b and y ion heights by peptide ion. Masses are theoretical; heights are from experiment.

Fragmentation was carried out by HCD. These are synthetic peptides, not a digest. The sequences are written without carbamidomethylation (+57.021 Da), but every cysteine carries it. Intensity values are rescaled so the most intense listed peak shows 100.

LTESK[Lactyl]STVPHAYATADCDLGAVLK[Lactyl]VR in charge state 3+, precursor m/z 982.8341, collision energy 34
175.119 (29) <y1>;
215.139 (14) <b2>;
274.187 (10) <y2>;
474.303 (17) <y3>;
587.388 (28) <y4>;
686.456 (28) <y5>;
757.493 (17) <y6>;
814.515 (100) <y7>;
927.599 (34) <y8>;
1015.531 (23) <b9>;
1042.625 (15) <y9>;
1417.205 (19) <y25++>

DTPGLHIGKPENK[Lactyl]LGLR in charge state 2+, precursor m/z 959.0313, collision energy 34
175.119 (18) <y1>;
217.082 (3) <b2>;
345.224 (6) <y3>;
371.156 (8) <b4>;
458.309 (3) <y4>;
484.240 (4) <b5>;
621.299 (23) <b6>;
717.415 (8) <y12++>;
734.383 (9) <b7>;
772.468 (14) <y6>;
802.468 (3) <y14++>;
850.994 (22) <y15++>;
901.510 (7) <y7>;
901.518 (7) <y16++>;
998.563 (66) <y8>;
1126.658 (12) <y9>;
1183.679 (100) <y10>;
1296.763 (44) <y11>;
1433.822 (21) <y12>;
1603.928 (4) <y14>

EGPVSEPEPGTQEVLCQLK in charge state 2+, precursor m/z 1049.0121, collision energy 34
147.113 (16) <y1>;
260.197 (12) <y2>;
284.124 (10) <b3>;
383.193 (10) <b4>;
470.225 (8) <b5>;
548.286 (17) <y4>;
599.267 (11) <b6>;
636.834 (31) <y11++>;
661.370 (29) <y5>;
701.356 (5) <y12++>;
760.439 (16) <y6>;
889.481 (14) <y7>;
1017.540 (7) <y8>;
1118.587 (7) <y9>;
1175.609 (5) <y10>;
1272.662 (93) <y11>;
1498.757 (100) <y13>;
1627.800 (10) <y14>;
1714.832 (18) <y15>

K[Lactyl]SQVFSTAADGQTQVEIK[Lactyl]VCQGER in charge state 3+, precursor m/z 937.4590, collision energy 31
175.119 (94) <y1>;
181.095 (2) <y3++>;
288.155 (56) <b2>;
304.162 (26) <y2>;
361.183 (91) <y3>;
416.214 (79) <b3>;
474.732 (11) <y7++>;
489.242 (47) <y4>;
515.282 (100) <b4>;
554.269 (2) <b10++>;
582.780 (12) <b11++>;
646.810 (1) <b12++>;
662.351 (39) <b5>;
697.333 (11) <b13++>;
759.883 (29) <y12++>;
761.363 (15) <b14++>;
810.897 (28) <b15++>;
850.430 (12) <b7>;
875.418 (4) <b16++>;
909.936 (9) <y15++>;
945.455 (8) <y16++>;
980.973 (3) <y17++>;
992.505 (19) <b9>;
1032.018 (2) <b18++>;
1107.532 (20) <b10>;
1161.568 (4) <b20++>;
1190.583 (2) <y9>;
1292.612 (18) <b12>;
1393.659 (7) <b13>;
1646.817 (9) <y13>

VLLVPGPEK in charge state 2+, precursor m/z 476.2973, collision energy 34
147.113 (12) <y1>;
213.160 (40) <b2>;
264.145 (3) <y5++>;
276.155 (1) <y2>;
326.244 (13) <b3>;
373.208 (16) <y3>;
425.312 (1) <b4>;
430.230 (13) <y4>;
527.282 (100) <y5>;
626.351 (14) <y6>;
739.435 (15) <y7>;
852.519 (4) <y8>

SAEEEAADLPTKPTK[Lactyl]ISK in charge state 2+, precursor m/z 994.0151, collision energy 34
147.113 (7) <y1>;
159.076 (25) <b2>;
234.145 (24) <y2>;
288.119 (26) <b3>;
347.229 (10) <y3>;
417.162 (22) <b4>;
536.324 (6) <y9++>;
546.204 (15) <b5>;
547.345 (8) <y4>;
592.866 (3) <y10++>;
617.241 (15) <b6>;
648.393 (4) <y5>;
650.380 (2) <y11++>;
685.898 (3) <y12++>;
688.278 (10) <b7>;
721.417 (5) <y13++>;
745.445 (78) <y6>;
785.938 (3) <y14++>;
803.305 (17) <b8>;
850.459 (2) <y15++>;
873.540 (12) <y7>;
914.981 (2) <y16++>;
916.389 (5) <b9>;
974.588 (6) <y8>;
1071.641 (100) <y9>;
1184.725 (30) <y10>;
1299.752 (25) <y11>;
1370.789 (20) <y12>;
1441.826 (15) <y13>;
1570.869 (5) <y14>;
1753.885 (2) <b16>

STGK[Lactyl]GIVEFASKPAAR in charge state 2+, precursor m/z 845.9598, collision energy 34
175.119 (58) <y1>;
189.087 (21) <b2>;
414.246 (93) <y4>;
446.225 (22) <b4>;
503.246 (20) <b5>;
542.341 (9) <y5>;
616.330 (10) <b6>;
623.351 (12) <y12++>;
629.373 (44) <y6>;
700.410 (44) <y7>;
976.521 (85) <y9>;
1075.589 (100) <y10>;
1245.695 (64) <y12>

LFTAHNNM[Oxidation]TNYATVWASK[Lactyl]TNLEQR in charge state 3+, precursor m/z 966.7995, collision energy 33
175.119 (62) <y1>;
261.160 (8) <b2>;
303.178 (37) <y2>;
432.220 (32) <y3>;
545.304 (14) <y4>;
580.761 (20) <b10++>;
659.347 (31) <y5>;
662.293 (39) <b11++>;
760.395 (65) <y6>;
798.389 (10) <b7>;
960.511 (26) <y7>;
1047.543 (100) <y8>;
1118.580 (79) <y9>;
1160.515 (24) <b10>;
1304.659 (96) <y10>;
1323.579 (11) <b11>;
1403.728 (20) <y11>;
1504.775 (15) <y12>

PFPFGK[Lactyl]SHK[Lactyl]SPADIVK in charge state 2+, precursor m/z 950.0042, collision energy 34
147.113 (96) <y1>;
245.128 (93) <b2>;
246.181 (62) <y2>;
359.265 (39) <y3>;
642.382 (50) <y6>;
729.414 (44) <y7>;
770.875 (30) <b13++>;
827.944 (100) <y14++>;
901.478 (20) <y15++>;
929.530 (29) <y8>;
1066.589 (26) <y9>;
1153.621 (37) <y10>;
1170.594 (19) <b9>;
1257.626 (23) <b10>;
1540.743 (30) <b13>;
1654.880 (20) <y14>

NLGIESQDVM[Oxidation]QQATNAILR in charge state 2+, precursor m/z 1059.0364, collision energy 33
175.119 (61) <y1>;
228.134 (100) <b2>;
285.156 (94) <b3>;
288.203 (32) <y2>;
398.240 (24) <b4>;
401.287 (27) <y3>;
472.324 (22) <y4>;
586.367 (21) <y5>;
687.415 (40) <y6>;
758.452 (45) <y7>;
886.510 (43) <y8>;
1014.569 (53) <y9>;
1161.604 (36) <y10>;
1260.673 (17) <y11>;
1375.700 (32) <y12>;
1503.758 (7) <y13>;
1590.790 (15) <y14>;
1719.833 (28) <y15>